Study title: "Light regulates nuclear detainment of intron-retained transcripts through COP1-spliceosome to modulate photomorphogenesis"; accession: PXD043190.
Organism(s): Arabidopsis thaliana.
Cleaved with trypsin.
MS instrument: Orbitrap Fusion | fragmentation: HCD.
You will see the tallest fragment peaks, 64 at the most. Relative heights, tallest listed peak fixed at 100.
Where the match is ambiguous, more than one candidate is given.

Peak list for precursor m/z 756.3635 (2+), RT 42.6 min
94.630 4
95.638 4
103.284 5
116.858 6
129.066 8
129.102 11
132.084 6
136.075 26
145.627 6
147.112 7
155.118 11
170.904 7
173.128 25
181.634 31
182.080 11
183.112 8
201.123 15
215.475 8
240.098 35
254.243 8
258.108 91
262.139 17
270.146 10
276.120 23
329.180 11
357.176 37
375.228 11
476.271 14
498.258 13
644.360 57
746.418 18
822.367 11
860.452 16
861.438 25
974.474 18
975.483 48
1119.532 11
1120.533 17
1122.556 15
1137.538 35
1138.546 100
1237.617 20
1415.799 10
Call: SSTVYNDTPATIDK
Confidence in the match: low, 50%
Runners-up: SSTVYNDTPATLDK, low, 50%
I/L variants: identical fragment masses.
Measured neutral mass: 1510.712 Da
Marked peaks under the best match: [(129.102, "y1-18"), (136.075, "imm(Y)"), (147.112, "y1"), (173.128, "int TV-28"), (183.112, "int TV-18"), (201.123, "int TV"), (258.108, "b3-18"), (262.139, "y2"), (270.146, "int TPA"), (276.120, "b3"), (357.176, "b4-18"), (375.228, "y3"), (476.271, "y4"), (498.258, "int PATID"), (644.360, "y6"), (974.474, "y9"), (1119.532, "y10-18"), (1120.533, "y10-17"), (1137.538, "y10")]